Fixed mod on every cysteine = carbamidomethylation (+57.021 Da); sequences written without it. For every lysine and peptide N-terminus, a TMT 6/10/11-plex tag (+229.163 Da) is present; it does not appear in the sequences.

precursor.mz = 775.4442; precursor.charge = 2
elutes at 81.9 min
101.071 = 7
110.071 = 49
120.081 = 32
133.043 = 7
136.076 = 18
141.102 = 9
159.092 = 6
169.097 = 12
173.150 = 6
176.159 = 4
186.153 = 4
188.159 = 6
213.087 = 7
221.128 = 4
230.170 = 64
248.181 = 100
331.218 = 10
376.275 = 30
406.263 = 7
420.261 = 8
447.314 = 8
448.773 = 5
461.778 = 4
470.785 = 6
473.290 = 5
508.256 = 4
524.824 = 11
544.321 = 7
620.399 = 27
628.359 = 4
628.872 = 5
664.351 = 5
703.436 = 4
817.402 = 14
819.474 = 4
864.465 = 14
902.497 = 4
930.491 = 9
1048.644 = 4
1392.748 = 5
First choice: TWGENIPFK, probability 0.99
PTMs: only the fixed ones
Chemical formula: C68[13C]8H114N14[15N]2O18
Calculated mass: 1548.8706 Da
Share of listed intensity explained: 36%
Cleavages seen: 4 of 8
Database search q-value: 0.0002
From protein: Coagulation factor V (F5, Q28107)
Neutral mass: 1548.874 Da
Peaks accounted for:
  120.081 immonium F
  159.092 immonium W
  230.170 tag ion
  331.218 b1
  376.275 y1
  620.399 y3
  817.402 b5
  902.497 a6
  930.491 b6

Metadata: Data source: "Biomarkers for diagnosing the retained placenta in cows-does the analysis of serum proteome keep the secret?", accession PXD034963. Sample species: Bos taurus. Proteolytic enzyme: trypsin. The instrument was Q Exactive.